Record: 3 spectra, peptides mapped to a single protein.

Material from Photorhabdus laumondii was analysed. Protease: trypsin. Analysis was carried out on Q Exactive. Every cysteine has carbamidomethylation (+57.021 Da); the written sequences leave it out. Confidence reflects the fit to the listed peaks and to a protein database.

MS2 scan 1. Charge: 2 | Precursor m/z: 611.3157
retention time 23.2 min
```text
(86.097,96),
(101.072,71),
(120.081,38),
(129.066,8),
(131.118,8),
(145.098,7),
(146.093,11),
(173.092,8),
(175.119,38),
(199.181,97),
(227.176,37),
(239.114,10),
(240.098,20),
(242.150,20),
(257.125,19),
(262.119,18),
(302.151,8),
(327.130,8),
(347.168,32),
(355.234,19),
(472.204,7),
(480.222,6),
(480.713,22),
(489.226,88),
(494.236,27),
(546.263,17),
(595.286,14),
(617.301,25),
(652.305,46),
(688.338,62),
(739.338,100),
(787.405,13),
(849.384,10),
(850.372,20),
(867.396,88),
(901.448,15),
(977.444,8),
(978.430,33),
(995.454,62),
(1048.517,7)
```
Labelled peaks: y1 at 175.119, y3 at 347.168, y4 at 494.236, y5 at 595.286, y6 at 652.305, y7 at 739.338, y8 at 867.396, y9 at 995.454, b2 at 227.176, b3 at 355.234, y8-H2O at 849.384, y8-NH3 at 850.372, y9-H2O at 977.444, y9-NH3 at 978.430, y9-H2O++ at 489.226, y10-NH3++ at 546.263, a2 at 199.181, int(LQ) at 242.150, int(QQ) at 257.125, imm(L/I) at 86.097, imm(Q) at 101.072, imm(F) at 120.081
Proposed peptide: LLQQSGTFGDR
Confidence in the match: confident

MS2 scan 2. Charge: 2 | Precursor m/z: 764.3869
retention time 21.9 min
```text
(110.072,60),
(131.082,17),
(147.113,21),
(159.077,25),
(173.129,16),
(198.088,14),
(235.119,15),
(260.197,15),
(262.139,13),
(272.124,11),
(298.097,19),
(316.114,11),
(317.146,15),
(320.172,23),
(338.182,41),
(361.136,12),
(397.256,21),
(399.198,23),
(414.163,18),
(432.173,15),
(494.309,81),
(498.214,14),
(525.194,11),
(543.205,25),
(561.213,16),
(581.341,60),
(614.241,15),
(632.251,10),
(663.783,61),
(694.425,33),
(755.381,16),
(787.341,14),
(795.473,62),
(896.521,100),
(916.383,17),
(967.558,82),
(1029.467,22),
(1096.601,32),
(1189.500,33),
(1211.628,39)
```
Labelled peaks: y1 at 147.113, y2 at 260.197, y3 at 397.256, y4 at 494.309, y5 at 581.341, y6 at 694.425, y7 at 795.473, y8 at 896.521, y9 at 967.558, y10 at 1096.601, y11 at 1211.628, b2 at 159.077, b4 at 317.146, b5 at 432.173, b6 at 561.213, b7 at 632.251, b3-H2O at 198.088, b5-H2O at 414.163, b6-H2O at 543.205, b7-H2O at 614.241, a2 at 131.082, parent-H2O++ at 755.381, int(PH) at 235.119, int(DEA) at 316.114, int(SGTD) at 361.136, imm(H) at 110.072
Proposed peptide: ASGTDEATTLSPHIK
Confidence in the match: confident
Further peaks fit a co-eluting peptide: SIHCLEAAMDHDK, 2+, precursor 763.84. Ions: y2 at 262.139, b3 at 338.182, y3 at 399.198, b4 at 498.214, y7 at 787.341, y8 at 916.383, y9 at 1029.467, y10 at 1189.500

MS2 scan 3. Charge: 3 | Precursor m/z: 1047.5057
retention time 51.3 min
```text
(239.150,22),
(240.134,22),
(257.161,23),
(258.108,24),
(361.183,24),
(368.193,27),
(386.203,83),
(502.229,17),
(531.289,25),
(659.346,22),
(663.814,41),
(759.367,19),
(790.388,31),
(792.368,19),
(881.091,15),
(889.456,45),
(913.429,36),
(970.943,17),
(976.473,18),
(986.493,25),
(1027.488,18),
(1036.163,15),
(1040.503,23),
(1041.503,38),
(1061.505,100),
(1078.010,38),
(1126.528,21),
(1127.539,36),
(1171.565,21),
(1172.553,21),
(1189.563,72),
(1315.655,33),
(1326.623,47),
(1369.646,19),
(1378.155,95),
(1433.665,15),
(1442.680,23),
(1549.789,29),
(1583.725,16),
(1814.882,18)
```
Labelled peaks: y3 at 361.183, y5 at 531.289, y6 at 659.346, y7 at 790.388, y8 at 889.456, y10 at 1061.505, y11 at 1189.563, y12 at 1326.623, y12++ at 663.814, y14 at 1583.725, y14++ at 792.368, y16++ at 913.429, y17++ at 970.943, y18++ at 1027.488, y19++ at 1078.010, y20++ at 1127.539, y24++ at 1378.155, y25++ at 1442.680, b2 at 257.161, b3 at 386.203, b6 at 759.367, b8 at 986.493, b11 at 1315.655, b15 at 1814.882, b16++ at 976.473, b17++ at 1040.503, b19++ at 1126.528, y24-NH3++ at 1369.646, y25-H2O++ at 1433.665, b2-H2O at 239.150, b2-NH3 at 240.134, b3-H2O at 368.193, parent-H2O+++ at 1041.503, int(QE) at 258.108, int(QEPF) at 502.229
Proposed peptide: KQEPFEQVTLDIEEQHQGDVMQGLGER
Confidence in the match: confident

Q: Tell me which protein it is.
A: Large ribosomal subunit assembly factor BipA (typA, A0A6L9JPV0).

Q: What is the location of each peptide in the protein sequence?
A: LLQQSGTFGDR (31-41), KQEPFEQVTLDIEEQHQGDVMQGLGER (402-428), ASGTDEATTLSPHIK (554-568).

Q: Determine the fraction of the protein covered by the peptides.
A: In residues: 53 of 612, or 9%.